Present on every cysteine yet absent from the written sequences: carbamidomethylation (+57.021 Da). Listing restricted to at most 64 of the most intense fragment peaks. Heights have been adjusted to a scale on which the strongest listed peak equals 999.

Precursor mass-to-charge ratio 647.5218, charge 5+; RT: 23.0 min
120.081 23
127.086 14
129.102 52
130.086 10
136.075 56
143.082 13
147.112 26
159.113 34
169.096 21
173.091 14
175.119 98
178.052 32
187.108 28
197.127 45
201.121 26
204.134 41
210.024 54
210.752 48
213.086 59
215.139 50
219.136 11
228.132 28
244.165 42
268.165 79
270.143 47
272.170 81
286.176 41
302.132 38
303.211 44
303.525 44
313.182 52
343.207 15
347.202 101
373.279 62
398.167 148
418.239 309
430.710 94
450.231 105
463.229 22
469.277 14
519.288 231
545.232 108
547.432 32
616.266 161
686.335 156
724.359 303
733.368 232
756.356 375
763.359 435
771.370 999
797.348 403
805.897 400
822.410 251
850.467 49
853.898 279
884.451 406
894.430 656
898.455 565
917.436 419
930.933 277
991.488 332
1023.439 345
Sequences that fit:
#1 VSTLIGYGSPNKADSHDVHGAPLGPDETAATR - 90%
Error: -0.7 ppm
Share of listed intensity explained: 25%
Bond coverage: 8 of 31
Protein match: transketolase (CHLRE_02g080200v5, A8IAN1)
Neutral mass: 3232.573 Da
Stretches of unproven order: V1-S2, T3-L23, D26-E27, A30-T31
Interpreted peaks:
ion	m/z
y1	175.12
y3	347.20
y4	418.24
y5	519.29
y7	763.36
y8^2+	430.71
y9	917.44
b2	187.11
b2-18	169.10
b3-18	270.14
b16-17^2+	805.90
a2	159.11
internal-PLG	268.17
internal-ETA	302.13
Imm-Y	136.08

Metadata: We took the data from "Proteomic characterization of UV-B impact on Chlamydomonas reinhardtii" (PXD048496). Derived from Chlamydomonas reinhardtii. Recorded for this sample: material: cells, membrane-enriched pellet; treatment: UV-B; time: 16 h; medium: High Salt Medium. Protease used: trypsin. The data come from Q Exactive HF.